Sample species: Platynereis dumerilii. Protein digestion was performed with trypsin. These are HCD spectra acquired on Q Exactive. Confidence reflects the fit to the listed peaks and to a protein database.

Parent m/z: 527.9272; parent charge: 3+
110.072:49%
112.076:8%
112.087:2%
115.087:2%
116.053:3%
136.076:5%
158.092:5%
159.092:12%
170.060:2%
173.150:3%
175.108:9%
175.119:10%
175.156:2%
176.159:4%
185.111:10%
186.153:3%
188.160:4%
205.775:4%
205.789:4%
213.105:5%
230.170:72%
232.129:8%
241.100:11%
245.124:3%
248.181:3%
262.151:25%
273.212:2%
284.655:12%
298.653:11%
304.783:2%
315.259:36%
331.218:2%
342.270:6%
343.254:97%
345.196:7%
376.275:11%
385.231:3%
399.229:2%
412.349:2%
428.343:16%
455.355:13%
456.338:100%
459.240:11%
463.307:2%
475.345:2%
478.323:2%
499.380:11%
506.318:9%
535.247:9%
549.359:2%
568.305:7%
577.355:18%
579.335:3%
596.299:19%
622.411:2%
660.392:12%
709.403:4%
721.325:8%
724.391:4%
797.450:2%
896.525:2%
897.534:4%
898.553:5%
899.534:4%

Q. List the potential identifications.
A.
* [TMT6plex]-IYAM[Oxidation]HWASDSR: 99%

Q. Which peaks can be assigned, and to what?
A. y_1 at 175.119, y_2 at 262.151, y_5 at 535.247, y_6 at 721.325, b_1 at 343.254, b_2 at 506.318, b_3 at 577.355, b_4 at 724.391, y_1-17 at 158.092, y_2-17 at 245.124, b_4-64 at 660.392, b_5-64 at 797.450, a_1 at 315.259, a_2 at 478.323, a_3 at 549.359, immonium H at 110.072, immonium R-17 at 112.087, immonium Y at 136.076, immonium W at 159.092, cleaved tag at 230.170

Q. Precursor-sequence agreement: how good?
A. The calculated m/z comes out at 527.9276, for an error of -0.7 ppm.

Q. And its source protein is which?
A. Guanine nucleotide-binding protein subunit beta (A0A8F3BZR8), residues 58 to 68.

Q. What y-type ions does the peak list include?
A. y1, y2, y5 and y6.